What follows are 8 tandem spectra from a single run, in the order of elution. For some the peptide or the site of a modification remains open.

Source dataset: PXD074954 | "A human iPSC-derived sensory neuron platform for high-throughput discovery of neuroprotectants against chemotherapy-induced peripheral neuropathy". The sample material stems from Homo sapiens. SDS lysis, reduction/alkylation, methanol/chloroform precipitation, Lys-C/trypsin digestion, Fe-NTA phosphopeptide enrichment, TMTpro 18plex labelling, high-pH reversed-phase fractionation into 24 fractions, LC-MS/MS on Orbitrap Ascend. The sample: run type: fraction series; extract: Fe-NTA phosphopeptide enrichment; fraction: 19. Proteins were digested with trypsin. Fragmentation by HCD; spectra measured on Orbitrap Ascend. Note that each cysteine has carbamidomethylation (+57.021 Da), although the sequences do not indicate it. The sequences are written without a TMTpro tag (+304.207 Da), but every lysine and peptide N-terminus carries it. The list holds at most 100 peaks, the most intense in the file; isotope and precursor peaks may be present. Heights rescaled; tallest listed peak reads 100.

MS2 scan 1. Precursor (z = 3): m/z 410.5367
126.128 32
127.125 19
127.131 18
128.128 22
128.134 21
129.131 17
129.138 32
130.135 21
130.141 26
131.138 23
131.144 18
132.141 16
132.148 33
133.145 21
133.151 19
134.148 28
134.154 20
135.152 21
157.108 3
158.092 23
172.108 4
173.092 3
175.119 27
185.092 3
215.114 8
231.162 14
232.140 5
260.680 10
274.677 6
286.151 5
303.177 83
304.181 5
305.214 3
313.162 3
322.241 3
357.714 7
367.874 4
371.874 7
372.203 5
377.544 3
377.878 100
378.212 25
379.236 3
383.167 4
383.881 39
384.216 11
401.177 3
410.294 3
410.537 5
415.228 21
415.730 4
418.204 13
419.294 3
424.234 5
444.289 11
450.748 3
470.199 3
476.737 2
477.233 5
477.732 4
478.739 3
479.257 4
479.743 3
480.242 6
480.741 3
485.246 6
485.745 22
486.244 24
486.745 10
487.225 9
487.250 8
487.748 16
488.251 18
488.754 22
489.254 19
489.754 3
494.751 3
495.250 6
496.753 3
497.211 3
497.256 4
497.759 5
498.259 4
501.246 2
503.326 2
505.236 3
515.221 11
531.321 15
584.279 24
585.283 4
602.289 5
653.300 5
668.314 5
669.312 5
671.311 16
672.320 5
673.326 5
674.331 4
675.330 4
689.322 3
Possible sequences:
* RS[+79.9663]PSDAGR | favoured, 80%
* RSPS[+79.9663]DAGR | outside chance, 15%
The site of the modification is ambiguous.
Peaks accounted for (top candidate): 377.88 prec-H3PO4³⁺, 303.18 y3, 132.15 tag reporter, 129.14 tag reporter, 126.13 tag reporter, 134.15 tag reporter, 175.12 y1, 130.14 tag reporter, 378.21 prec-H3PO4³⁺ M+1, 584.28 y6-H2O, 131.14 tag reporter, 158.09 y1-NH3, 128.13 tag reporter, 130.14 tag reporter, 133.15 tag reporter, 135.15 tag reporter, 128.13 tag reporter, 415.23 b5-H3PO4²⁺, 134.15 tag reporter, 127.13 tag reporter, 133.15 tag reporter, 127.13 tag reporter, 131.14 tag reporter, 129.13 tag reporter, 132.14 tag reporter, 671.31 y7-H3PO4, 231.16 b1²⁺, 418.20 y4, 487.23 y5-H2O, 215.11 y2-NH3, 357.71 b4-H3PO4²⁺, 232.14 y2, 672.32 y7-H3PO4 M+1, 304.18 y3 M+1, 286.15 y3-NH3, 410.54 prec³⁺, 602.29 y6, 479.26 b7-H3PO4²⁺, 415.73 b5-H3PO4²⁺ M+1, 585.28 y6-H2O M+1, 305.21 tag ion, 450.75 b6-H3PO4²⁺, 401.18 y4-NH3, 157.11 y1-H2O, 505.24 y5, 185.09 int(PS)

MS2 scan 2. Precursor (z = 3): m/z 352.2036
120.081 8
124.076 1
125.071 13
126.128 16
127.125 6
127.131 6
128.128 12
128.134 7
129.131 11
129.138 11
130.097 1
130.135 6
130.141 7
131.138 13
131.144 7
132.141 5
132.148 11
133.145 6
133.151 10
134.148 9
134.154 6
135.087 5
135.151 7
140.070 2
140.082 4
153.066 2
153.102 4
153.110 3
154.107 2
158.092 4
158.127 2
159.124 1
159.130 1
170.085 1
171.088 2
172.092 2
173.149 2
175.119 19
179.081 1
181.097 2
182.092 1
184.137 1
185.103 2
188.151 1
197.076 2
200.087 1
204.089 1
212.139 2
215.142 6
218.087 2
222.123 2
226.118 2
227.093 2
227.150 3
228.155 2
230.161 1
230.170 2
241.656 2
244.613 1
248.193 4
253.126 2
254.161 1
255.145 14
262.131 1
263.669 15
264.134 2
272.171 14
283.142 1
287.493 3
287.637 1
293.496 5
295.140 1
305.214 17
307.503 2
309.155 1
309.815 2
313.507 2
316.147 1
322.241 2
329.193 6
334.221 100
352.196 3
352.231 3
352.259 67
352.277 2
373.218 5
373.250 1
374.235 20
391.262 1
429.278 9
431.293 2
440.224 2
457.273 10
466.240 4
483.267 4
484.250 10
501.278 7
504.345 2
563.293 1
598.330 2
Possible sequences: no peptide assigned

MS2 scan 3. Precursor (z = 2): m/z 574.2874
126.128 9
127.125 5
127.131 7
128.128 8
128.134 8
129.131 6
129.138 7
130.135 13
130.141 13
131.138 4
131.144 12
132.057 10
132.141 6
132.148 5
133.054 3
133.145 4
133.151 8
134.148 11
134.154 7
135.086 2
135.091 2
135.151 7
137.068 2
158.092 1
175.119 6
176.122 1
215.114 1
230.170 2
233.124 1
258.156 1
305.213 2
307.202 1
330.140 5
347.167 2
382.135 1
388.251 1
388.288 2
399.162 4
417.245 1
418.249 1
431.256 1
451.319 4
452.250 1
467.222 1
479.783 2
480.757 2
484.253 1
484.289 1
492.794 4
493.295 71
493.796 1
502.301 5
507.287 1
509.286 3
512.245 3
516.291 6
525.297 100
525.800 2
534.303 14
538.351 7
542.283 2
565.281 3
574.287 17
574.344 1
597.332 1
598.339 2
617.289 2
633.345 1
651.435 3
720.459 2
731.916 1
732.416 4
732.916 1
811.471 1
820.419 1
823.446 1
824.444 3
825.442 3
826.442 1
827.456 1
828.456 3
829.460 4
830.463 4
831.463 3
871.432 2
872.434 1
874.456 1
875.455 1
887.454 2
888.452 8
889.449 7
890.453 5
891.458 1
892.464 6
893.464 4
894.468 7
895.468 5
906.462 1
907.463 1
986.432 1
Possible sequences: unidentified

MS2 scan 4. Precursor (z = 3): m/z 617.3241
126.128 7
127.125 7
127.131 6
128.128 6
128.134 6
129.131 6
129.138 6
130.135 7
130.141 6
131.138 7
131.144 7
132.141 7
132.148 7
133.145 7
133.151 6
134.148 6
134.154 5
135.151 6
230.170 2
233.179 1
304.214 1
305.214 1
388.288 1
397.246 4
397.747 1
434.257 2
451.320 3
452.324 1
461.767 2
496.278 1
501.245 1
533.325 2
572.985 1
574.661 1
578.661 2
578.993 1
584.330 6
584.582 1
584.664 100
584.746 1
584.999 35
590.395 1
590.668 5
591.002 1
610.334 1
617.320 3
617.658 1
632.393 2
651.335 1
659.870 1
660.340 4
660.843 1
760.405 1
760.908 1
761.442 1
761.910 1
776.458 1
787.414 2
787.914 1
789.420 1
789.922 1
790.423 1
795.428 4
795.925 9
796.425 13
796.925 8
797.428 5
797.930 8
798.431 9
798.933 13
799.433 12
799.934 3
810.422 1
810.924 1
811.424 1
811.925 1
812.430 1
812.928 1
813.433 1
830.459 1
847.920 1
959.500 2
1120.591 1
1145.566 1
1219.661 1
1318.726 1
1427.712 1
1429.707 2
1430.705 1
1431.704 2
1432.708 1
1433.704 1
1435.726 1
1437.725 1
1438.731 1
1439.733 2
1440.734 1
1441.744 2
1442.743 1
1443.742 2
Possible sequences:
* EVVES[+79.9663]EGERK | secure, 98%
Peaks accounted for: 584.66 prec-H3PO4³⁺, 585.00 prec-H3PO4³⁺ M+1, 132.14 tag reporter, 133.15 tag reporter, 131.14 tag reporter, 126.13 tag reporter, 127.13 tag reporter, 132.15 tag reporter, 130.14 tag reporter, 131.14 tag reporter, 129.14 tag reporter, 128.13 tag reporter, 127.13 tag reporter, 135.15 tag reporter, 128.13 tag reporter, 133.15 tag reporter, 129.13 tag reporter, 130.14 tag reporter, 134.15 tag reporter, 134.15 tag reporter, 397.25 y4²⁺, 617.32 prec³⁺, 451.32 y1, 434.26 b1, 461.77 y5²⁺, 533.33 b2, 632.39 b3, 959.50 b6-H3PO4, 305.21 tag ion, 659.87 y9-H3PO4²⁺, 830.46 b5-H3PO4, 617.66 prec³⁺ M+1, 304.21 y2²⁺, 1219.66 y8-H3PO4, 496.28 y6-H3PO4²⁺, 452.32 y1 M+1, 1120.59 y7-H3PO4, 1318.73 y9-H3PO4, 761.44 b4, 1145.57 b8-H3PO4, 397.75 y4²⁺ M+1, 590.40 y2-NH3, 651.34 b9-H3PO4²⁺, 610.33 y8-H3PO4²⁺, 776.46 y4-NH3

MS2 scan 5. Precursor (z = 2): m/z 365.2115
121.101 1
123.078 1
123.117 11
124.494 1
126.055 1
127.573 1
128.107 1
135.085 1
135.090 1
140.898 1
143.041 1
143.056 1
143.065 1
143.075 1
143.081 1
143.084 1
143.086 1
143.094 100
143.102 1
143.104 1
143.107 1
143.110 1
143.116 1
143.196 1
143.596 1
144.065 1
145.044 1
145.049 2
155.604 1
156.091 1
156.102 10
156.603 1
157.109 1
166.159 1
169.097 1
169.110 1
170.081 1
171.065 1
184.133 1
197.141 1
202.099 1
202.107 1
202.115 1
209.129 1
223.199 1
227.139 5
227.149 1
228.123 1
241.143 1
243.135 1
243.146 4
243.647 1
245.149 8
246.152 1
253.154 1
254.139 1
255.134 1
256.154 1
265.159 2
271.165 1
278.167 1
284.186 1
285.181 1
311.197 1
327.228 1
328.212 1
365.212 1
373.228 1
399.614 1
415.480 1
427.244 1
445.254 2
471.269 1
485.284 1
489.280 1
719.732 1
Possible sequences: unassigned

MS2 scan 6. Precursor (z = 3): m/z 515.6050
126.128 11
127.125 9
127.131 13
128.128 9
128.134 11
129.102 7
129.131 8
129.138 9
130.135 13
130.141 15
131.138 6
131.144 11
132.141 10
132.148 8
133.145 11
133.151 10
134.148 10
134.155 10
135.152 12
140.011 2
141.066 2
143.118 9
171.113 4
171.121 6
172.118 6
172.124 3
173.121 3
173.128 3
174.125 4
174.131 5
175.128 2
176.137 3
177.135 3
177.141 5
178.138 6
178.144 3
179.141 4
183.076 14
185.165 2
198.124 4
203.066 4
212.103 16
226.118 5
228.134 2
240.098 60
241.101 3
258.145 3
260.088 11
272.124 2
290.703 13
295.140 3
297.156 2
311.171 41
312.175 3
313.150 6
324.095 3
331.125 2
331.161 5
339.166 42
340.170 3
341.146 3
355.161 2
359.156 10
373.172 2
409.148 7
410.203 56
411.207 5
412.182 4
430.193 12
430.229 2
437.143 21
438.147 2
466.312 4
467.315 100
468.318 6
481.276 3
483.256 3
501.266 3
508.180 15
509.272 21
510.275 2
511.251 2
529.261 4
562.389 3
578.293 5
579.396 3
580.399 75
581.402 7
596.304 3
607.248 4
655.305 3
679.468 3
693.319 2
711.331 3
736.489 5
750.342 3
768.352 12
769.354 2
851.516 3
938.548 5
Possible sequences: no confident match

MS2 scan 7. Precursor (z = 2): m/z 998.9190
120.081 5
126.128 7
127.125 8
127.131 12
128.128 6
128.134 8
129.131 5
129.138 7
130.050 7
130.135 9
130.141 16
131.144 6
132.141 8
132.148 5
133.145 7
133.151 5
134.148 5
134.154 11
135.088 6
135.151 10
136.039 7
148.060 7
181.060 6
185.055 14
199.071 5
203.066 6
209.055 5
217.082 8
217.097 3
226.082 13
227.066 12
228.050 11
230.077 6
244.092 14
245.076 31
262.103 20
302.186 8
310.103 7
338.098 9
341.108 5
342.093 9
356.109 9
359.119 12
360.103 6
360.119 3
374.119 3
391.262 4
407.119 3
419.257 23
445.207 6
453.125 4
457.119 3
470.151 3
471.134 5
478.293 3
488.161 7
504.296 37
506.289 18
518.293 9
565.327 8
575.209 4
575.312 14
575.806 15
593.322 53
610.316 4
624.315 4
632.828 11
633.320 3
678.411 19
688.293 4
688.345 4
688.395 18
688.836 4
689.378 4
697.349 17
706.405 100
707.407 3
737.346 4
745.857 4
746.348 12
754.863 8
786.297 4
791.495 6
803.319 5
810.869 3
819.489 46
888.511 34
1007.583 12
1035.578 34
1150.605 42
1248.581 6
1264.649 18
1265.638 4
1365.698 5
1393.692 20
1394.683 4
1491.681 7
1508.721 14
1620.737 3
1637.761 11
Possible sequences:
* NSSLLS[+79.9663]FDNEDENE | secure, 99%
Peaks accounted for: 706.41 b4, 593.32 b3, 819.49 b5, 1150.61 b8-H3PO4, 1035.58 b7-H3PO4, 888.51 b6-H3PO4, 245.08 y2-NH3, 419.26 b1, 262.10 y2, 1393.69 b10-H3PO4, 678.41 a4, 1264.65 b9-H3PO4, 688.40 b4-H2O, 506.29 b2, 130.14 tag reporter, 1508.72 b11-H3PO4, 575.31 b3-H2O, 244.09 y2-H2O, 127.13 tag reporter, 359.12 int(DNE), 134.15 tag reporter, 1637.76 b12-H3PO4, 135.15 tag reporter, 130.14 tag reporter, 128.13 tag reporter, 565.33 a3, 127.13 tag reporter, 132.14 tag reporter, 129.14 tag reporter, 1491.68 b10, 126.13 tag reporter, 488.16 y4-H2O, 130.05 y1-H2O, 133.15 tag reporter, 148.06 y1, 230.08 int(DN), 791.50 a5, 131.14 tag reporter, 1248.58 b8, 128.13 tag reporter, 132.15 tag reporter, 134.15 tag reporter, 341.11 int(DNE-H2O), 120.08 immonium F, 129.13 tag reporter, 133.15 tag reporter, 689.38 b4-NH3, 1394.68 b10-H3PO4 M+1, 391.26 a1, 707.41 b4 M+1, 478.29 a2, 360.12 int(DNE) M+1, 374.12 y3-NH3

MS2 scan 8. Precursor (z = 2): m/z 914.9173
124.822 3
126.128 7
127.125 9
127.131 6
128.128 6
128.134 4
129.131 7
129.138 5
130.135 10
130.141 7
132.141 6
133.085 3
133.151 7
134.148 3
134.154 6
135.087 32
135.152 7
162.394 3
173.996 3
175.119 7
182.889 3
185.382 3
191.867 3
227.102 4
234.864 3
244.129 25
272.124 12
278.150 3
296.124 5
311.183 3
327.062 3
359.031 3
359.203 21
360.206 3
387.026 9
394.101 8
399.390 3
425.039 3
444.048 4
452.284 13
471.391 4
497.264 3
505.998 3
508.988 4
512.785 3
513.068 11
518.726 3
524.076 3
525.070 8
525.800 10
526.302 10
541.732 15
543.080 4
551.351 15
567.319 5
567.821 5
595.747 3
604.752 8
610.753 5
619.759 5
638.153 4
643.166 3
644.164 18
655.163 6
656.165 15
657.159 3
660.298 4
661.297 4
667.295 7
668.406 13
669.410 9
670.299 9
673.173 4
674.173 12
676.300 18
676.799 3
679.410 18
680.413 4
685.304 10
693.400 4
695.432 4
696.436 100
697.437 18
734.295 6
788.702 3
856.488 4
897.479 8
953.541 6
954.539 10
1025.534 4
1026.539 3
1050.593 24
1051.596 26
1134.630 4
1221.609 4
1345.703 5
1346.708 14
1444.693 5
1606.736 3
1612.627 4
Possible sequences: no peptide assigned